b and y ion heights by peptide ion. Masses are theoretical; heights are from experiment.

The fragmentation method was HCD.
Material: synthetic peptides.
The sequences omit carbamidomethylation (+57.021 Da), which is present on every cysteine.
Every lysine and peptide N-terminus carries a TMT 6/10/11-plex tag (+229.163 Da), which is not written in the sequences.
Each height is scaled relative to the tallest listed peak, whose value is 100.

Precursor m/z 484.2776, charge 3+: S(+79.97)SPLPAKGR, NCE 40
175.119, 65 = y1; 232.140, 11 = y2; 295.203, 6 = y3²⁺; 330.721, 6 = y4²⁺; 379.248, 100 = y5²⁺
397.169, 26 = b1; 435.790, 13 = y6²⁺; 484.201, 19 = b2; 527.832, 53 = y8²⁺; 581.253, 3 = b3
610.346, 3 = b7²⁺; 638.857, 5 = b8²⁺; 660.435, 7 = y4; 694.337, 15 = b4; 757.488, 60 = y5
870.572, 6 = y6; 967.625, 6 = y7

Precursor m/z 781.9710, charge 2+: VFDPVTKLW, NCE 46
205.097, 1 = y1; 329.239, 44 = b1; 476.307, 21 = b2; 591.334, 100 = b3; 623.384, 2 = b7²⁺
675.439, 9 = y3; 688.387, 9 = b4; 776.487, 12 = y4; 787.455, 7 = b5; 875.555, 2 = y5
888.503, 3 = b6; 972.608, 14 = y6; 1087.635, 2 = y7

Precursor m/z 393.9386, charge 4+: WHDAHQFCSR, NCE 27
175.119, 30 = y1; 211.594, 7 = y3²⁺; 262.151, 42 = y2; 277.158, 23 = b2²⁺; 285.129, 8 = y4²⁺
292.815, 13 = b5³⁺; 334.671, 28 = b3²⁺; 335.502, 20 = b6³⁺; 370.190, 16 = b4²⁺; 386.502, 6 = y9³⁺
416.250, 7 = b1; 417.687, 17 = y6²⁺; 422.182, 100 = y3; 438.719, 59 = b5²⁺; 453.206, 7 = y7²⁺
502.749, 24 = b6²⁺; 510.719, 31 = y8²⁺; 569.250, 58 = y4; 576.283, 7 = b7²⁺; 579.249, 8 = y9²⁺
668.335, 23 = b3; 697.309, 18 = y5; 739.372, 43 = b4

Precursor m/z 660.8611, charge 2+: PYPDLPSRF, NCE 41
166.086, 2 = y1; 322.187, 2 = y2; 327.223, 3 = b1; 409.219, 1 = y3; 490.286, 31 = b2
506.272, 18 = y4; 578.322, 2 = b8²⁺; 587.339, 29 = b3; 619.356, 93 = y5; 702.366, 100 = b4
734.383, 2 = y6; 815.450, 20 = b5; 831.436, 12 = y7; 994.499, 4 = y8

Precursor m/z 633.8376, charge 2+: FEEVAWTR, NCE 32
175.119, 56 = y1; 276.167, 7 = y2; 377.239, 17 = b1; 462.246, 7 = y3; 506.281, 20 = b2
533.283, 9 = y4; 632.352, 28 = y5; 635.324, 45 = b3; 734.392, 43 = b4; 761.394, 24 = y6
805.429, 100 = b5; 890.437, 28 = y7; 991.509, 26 = b6; 1092.556, 23 = b7

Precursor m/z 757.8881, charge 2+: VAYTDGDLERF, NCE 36
166.086, 7 = y1; 322.187, 18 = y2; 329.239, 40 = b1; 400.276, 33 = b2; 451.230, 3 = y3
563.339, 26 = b3; 564.314, 65 = y4; 664.387, 19 = b4; 675.349, 9 = b10²⁺; 679.341, 2 = y5
736.362, 100 = y6; 779.414, 44 = b5; 836.435, 3 = b6; 851.389, 22 = y7; 951.462, 51 = b7
952.437, 19 = y8; 1064.546, 8 = b8; 1115.500, 7 = y9; 1186.537, 22 = y10; 1193.589, 9 = b9

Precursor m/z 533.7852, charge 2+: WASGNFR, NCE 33
175.119, 100 = y1; 322.187, 10 = y2; 416.250, 49 = b1; 436.230, 2 = y3; 487.287, 46 = b2
493.252, 9 = y4; 574.319, 33 = b3; 580.284, 29 = y5; 631.340, 30 = b4; 651.321, 67 = y6
745.383, 79 = b5; 892.451, 29 = b6

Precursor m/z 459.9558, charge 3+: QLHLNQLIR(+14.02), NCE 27
189.135, 14 = y1; 302.219, 8 = y2; 304.690, 100 = b3²⁺; 329.206, 1 = y5²⁺; 358.229, 9 = b1
361.232, 26 = b4²⁺; 385.748, 7 = y6²⁺; 415.303, 19 = y3; 418.253, 32 = b5²⁺; 454.277, 98 = y7²⁺
471.313, 39 = b2; 482.282, 25 = b6²⁺; 510.819, 1 = y8²⁺; 538.824, 11 = b7²⁺; 543.361, 26 = y4
595.366, 4 = b8²⁺; 608.372, 42 = b3; 657.404, 71 = y5; 721.456, 2 = b4; 770.488, 31 = y6
835.499, 1 = b5

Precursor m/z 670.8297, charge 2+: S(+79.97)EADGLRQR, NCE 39
175.119, 52 = y1; 303.178, 26 = y2; 315.196, 30 = y5²⁺; 397.169, 15 = b1; 408.228, 9 = y7²⁺
629.384, 100 = y5; 712.275, 17 = b4; 815.448, 7 = y7

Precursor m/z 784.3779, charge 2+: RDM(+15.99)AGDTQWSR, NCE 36
175.119, 29 = y1; 262.151, 4 = y2; 386.271, 20 = b1; 446.213, 4 = b6²⁺; 448.230, 4 = y3
501.298, 21 = b2; 560.766, 2 = b8²⁺; 576.289, 8 = y4; 653.806, 2 = b9²⁺; 677.337, 100 = y5
792.363, 3 = y6; 849.385, 5 = y7; 891.419, 20 = b6; 920.422, 14 = y8; 1067.458, 3 = y9
1120.525, 4 = b8; 1182.484, 3 = y10; 1393.637, 2 = b10

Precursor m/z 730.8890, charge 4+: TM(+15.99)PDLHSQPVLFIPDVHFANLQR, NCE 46
175.119, 44 = y1; 303.178, 8 = y2; 331.218, 31 = b1; 416.262, 8 = y3; 443.238, 19 = y7²⁺
470.742, 31 = b6²⁺; 478.253, 33 = b2; 514.258, 31 = b7²⁺; 530.305, 14 = y4; 550.286, 3 = y9²⁺
578.287, 44 = b8²⁺; 598.812, 6 = y10²⁺; 601.342, 67 = y5; 626.813, 17 = b9²⁺; 676.348, 14 = b10²⁺
690.333, 78 = b4; 732.890, 6 = b11²⁺; 748.410, 100 = y6; 803.417, 50 = b5; 885.469, 31 = y7
940.476, 8 = b6; 984.537, 36 = y8; 1027.508, 3 = b7; 1099.564, 8 = y9; 1155.567, 3 = b8
1196.617, 47 = y10; 1309.701, 6 = y11; 1456.770, 6 = y12

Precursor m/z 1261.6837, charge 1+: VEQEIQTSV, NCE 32
205.118, 1 = y2; 329.239, 20 = b1; 434.225, 1 = y4; 458.281, 35 = b2; 586.340, 27 = b3
715.382, 100 = b4; 828.466, 51 = b5; 956.525, 45 = b6; 1057.573, 16 = b7; 1144.605, 8 = b8

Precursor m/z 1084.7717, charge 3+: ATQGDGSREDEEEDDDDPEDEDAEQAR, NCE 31
175.119, 2 = y1; 301.207, 2 = b1; 374.215, 3 = y3; 402.255, 1 = b2; 501.762, 2 = b8²⁺
530.314, 1 = b3; 566.283, 2 = b9²⁺; 574.294, 14 = y5; 580.247, 2 = y10²⁺; 623.797, 16 = b10²⁺
688.318, 4 = b11²⁺; 689.321, 2 = y6; 702.362, 17 = b5; 752.839, 5 = b12²⁺; 817.361, 5 = b13²⁺
818.364, 12 = y7; 874.874, 21 = b14²⁺; 932.388, 20 = b15²⁺; 933.391, 4 = y8; 989.901, 27 = b16²⁺
1047.414, 100 = b17²⁺; 1159.486, 59 = y10; 1160.462, 19 = b19²⁺; 1217.976, 13 = b20²⁺; 1274.513, 12 = y11
1275.977, 17 = y22²⁺; 1282.497, 2 = b21²⁺; 1340.010, 11 = b22²⁺; 1362.001, 1 = y24²⁺; 1375.529, 1 = b23²⁺
1389.540, 6 = y12; 1440.050, 2 = b24²⁺; 1476.554, 1 = y26²⁺; 1504.567, 6 = y13; 1539.598, 1 = b26²⁺
1619.594, 1 = y14

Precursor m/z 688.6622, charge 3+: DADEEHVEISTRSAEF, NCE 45
166.086, 9 = y1; 345.197, 39 = b1; 366.166, 3 = y3; 399.193, 3 = y7²⁺; 416.234, 13 = b2
463.706, 31 = b6²⁺; 513.240, 4 = b7²⁺; 531.261, 100 = b3; 577.762, 5 = b8²⁺; 609.299, 2 = y5
660.304, 63 = b4; 710.347, 4 = y6; 789.346, 75 = b5; 797.379, 8 = y7; 910.463, 11 = y8
926.405, 4 = b6; 1039.505, 15 = y9; 1138.574, 6 = y10